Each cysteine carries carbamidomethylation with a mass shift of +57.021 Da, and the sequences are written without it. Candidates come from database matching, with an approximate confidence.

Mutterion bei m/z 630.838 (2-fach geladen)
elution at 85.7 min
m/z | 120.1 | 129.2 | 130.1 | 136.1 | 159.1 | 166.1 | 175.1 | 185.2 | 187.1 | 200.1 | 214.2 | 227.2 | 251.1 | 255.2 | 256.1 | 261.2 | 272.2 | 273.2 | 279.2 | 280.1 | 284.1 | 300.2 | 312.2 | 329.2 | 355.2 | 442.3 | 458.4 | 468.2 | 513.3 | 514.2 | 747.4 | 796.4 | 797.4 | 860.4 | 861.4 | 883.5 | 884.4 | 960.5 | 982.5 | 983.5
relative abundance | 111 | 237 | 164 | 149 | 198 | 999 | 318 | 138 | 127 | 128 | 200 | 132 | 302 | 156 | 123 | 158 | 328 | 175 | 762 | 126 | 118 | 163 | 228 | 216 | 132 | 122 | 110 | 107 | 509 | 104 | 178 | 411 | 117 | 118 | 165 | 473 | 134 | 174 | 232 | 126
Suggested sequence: [Formyl]-HLVSPADALPGR
How sure: fairly confident, 85%
Chemical formula: C55H89N17O17
Monoisotopic mass: 1259.6622 Da
Share of listed intensity explained: 60%
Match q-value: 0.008
Source protein: Peptide methionine sulfoxide reductase MsrA (msrA, Q8XCG3)
Position in protein: 8-19
Residues whose order the peaks leave open: P5-D7, P10-G11
Ion assignments: 166.1 [b_1]; 175.1 [y_1]; 214.2 [y_2-H2O]; 251.1 [a_2]; 261.2 [b_2-H2O]; 279.2 [b_2]; 312.2 [y_3-NH3]; 329.2 [y_3]; 442.3 [y_4]; 513.3 [y_5]; 514.2 [y_5 13C]; 796.4 [y_8]; 797.4 [y_8 13C]; 883.5 [y_9]; 884.4 [y_9 13C]; 982.5 [y_10]; 983.5 [y_10 13C]

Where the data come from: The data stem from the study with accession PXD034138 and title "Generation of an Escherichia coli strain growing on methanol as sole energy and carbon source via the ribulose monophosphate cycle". Source species: Escherichia coli. Conditions of this sample: material: cells. Peptides were generated by digestion with trypsin. What were the spectra measured on? Orbitrap Fusion Lumos. Fragment masses are of low resolution, good to about 0.5 m/z.